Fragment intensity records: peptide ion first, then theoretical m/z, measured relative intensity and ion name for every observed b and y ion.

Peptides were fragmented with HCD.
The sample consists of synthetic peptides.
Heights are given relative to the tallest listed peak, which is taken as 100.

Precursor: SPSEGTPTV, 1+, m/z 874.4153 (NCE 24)
(185.092, 2) (b2), (219.134, 1) (y2), (272.124, 1) (b3), (316.187, 33) (y3), (401.167, 7) (b4),
(417.234, 6) (y4), (458.188, 4) (b5), (474.256, 3) (y5), (559.236, 100) (b6), (603.298, 4) (y6),
(656.289, 2) (b7), (690.330, 6) (y7), (757.336, 10) (b8), (787.383, 2) (y8)

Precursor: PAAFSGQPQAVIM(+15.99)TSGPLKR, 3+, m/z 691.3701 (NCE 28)
(169.097, 94) (b2), (175.119, 22) (y1), (240.134, 84) (b3), (387.203, 34) (b4), (474.235, 16) (b5),
(509.789, 23) (y9 2+), (659.315, 87) (b7), (707.398, 100) (y13 2+), (758.452, 38) (y7), (799.938, 47) (y15 2+),
(843.454, 89) (y16 2+), (905.487, 46) (y8), (916.988, 51) (y17 2+), (952.507, 100) (y18 2+), (955.463, 22) (b10),
(988.025, 42) (y19 2+), (1018.571, 42) (y9), (1054.532, 30) (b11)

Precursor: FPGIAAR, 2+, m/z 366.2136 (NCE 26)
(175.119, 3) (y1), (215.642, 1) (y4 2+), (245.128, 4) (b2), (246.156, 1) (y2), (292.679, 100) (y6 2+),
(302.150, 2) (b3), (317.193, 10) (y3), (415.234, 1) (b4), (430.277, 7) (y4), (486.271, 1) (b5),
(487.299, 51) (y5), (584.352, 19) (y6)

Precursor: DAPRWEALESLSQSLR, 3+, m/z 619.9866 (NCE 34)
(175.119, 18) (y1), (187.071, 11) (b2), (252.150, 1) (y4 2+), (288.203, 7) (y2), (295.666, 4) (y5 2+),
(352.208, 3) (y6 2+), (375.235, 22) (y3), (378.177, 5) (b6 2+), (395.725, 1) (y7 2+), (413.696, 13) (b7 2+),
(440.225, 3) (b4), (460.246, 1) (y8 2+), (470.238, 7) (b8 2+), (503.294, 24) (y4), (516.788, 1) (y9 2+),
(534.759, 4) (b9 2+), (578.275, 3) (b10 2+), (590.326, 100) (y5), (626.305, 2) (b5), (678.333, 1) (b12 2+),
(703.410, 19) (y6), (742.362, 1) (b13 2+), (755.347, 14) (b6), (785.878, 1) (b14 2+), (787.918, 1) (y13 2+),
(790.442, 41) (y7), (826.384, 41) (b7), (836.444, 12) (y14 2+), (919.484, 20) (y8), (939.468, 17) (b8),
(1032.568, 2) (y9), (1068.511, 7) (b9), (1103.605, 1) (y10), (1155.543, 3) (b10)

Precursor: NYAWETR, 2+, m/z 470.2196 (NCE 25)
(175.119, 2) (y1), (276.167, 11) (y2), (278.114, 27) (b2), (296.148, 3) (y4 2+), (331.666, 1) (y5 2+),
(349.151, 16) (b3), (405.209, 12) (y3), (413.198, 3) (y6 2+), (535.230, 1) (b4), (591.289, 52) (y4),
(662.326, 100) (y5), (825.389, 5) (y6)

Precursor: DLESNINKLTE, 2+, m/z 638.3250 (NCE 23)
(148.060, 46) (y1), (229.118, 43) (b2), (249.108, 100) (y2), (358.161, 28) (b3), (359.211, 1) (y6 2+),
(362.192, 6) (y3), (445.193, 7) (b4), (457.733, 10) (b8 2+), (459.748, 1) (y8 2+), (490.287, 7) (y4),
(514.275, 10) (b9 2+), (524.269, 12) (y9 2+), (559.236, 6) (b5), (564.798, 50) (b10 2+), (580.812, 1) (y10 2+),
(604.330, 27) (y5), (672.320, 14) (b6), (717.414, 12) (y6), (786.363, 3) (b7), (831.457, 10) (y7),
(914.458, 10) (b8), (918.489, 26) (y8), (1027.542, 41) (b9), (1047.532, 13) (y9), (1128.589, 13) (b10)

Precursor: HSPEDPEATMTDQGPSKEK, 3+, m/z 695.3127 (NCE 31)
(147.113, 18) (y1), (225.098, 67) (b2), (482.704, 10) (b9 2+), (566.221, 34) (b5), (588.335, 9) (y5),
(611.293, 11) (y11 2+), (645.357, 20) (y6), (759.859, 37) (y14 2+), (773.415, 8) (y7), (792.316, 17) (b7),
(817.372, 8) (y15 2+), (863.353, 19) (b8), (881.894, 8) (y16 2+), (888.442, 14) (y8), (930.420, 100) (y17 2+),
(964.401, 17) (b9), (973.936, 21) (y18 2+), (989.490, 34) (y9), (1120.530, 19) (y10), (1221.578, 17) (y11),
(1518.710, 11) (y14)